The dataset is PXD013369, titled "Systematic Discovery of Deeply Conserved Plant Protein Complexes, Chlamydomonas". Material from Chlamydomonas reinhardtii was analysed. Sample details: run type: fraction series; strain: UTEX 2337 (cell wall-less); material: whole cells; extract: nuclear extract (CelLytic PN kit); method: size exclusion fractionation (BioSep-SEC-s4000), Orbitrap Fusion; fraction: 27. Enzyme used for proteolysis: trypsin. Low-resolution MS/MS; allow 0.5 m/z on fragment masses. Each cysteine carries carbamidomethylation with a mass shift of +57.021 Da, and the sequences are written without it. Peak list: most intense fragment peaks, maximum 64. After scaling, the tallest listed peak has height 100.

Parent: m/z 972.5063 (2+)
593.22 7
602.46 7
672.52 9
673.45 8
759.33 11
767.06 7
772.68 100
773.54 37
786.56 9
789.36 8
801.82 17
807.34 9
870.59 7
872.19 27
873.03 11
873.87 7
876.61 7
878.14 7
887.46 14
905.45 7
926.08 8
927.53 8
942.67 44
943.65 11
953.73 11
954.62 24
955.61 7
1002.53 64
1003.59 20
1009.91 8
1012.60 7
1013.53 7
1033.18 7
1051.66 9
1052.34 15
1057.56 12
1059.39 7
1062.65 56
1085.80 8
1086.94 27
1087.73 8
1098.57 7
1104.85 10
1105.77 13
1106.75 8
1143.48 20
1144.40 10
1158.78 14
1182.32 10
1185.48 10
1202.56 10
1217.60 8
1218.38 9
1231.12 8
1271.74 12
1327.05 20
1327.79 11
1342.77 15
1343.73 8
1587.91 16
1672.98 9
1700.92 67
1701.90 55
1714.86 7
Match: SCRELIQDGVIAGGMIPK (99%)
Modifications: only the fixed ones
Elemental formula: C82H142N24O26S2
Calculated mass: 1942.9969 Da
Mass error: +0.6 ppm
Matched intensity: 39%
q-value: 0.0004
From protein: acetylglutamate kinase (CHLRE_01g015000v5, A8HPI1)
Peak assignments:
mz,ion
602.46,y_6
673.45,y_7
759.33,b_6
786.56,y_8
870.59,b_7-NH3
887.46,b_7
942.67,y_10
943.65,y_10 isotope
1002.53,b_8
1003.59,b_8 isotope
1057.56,y_11
1158.78,b_10
1271.74,b_11
1342.77,b_12
1343.73,b_12 isotope
1587.91,b_15
1672.98,a_16
1700.92,b_16
1701.90,b_16 isotope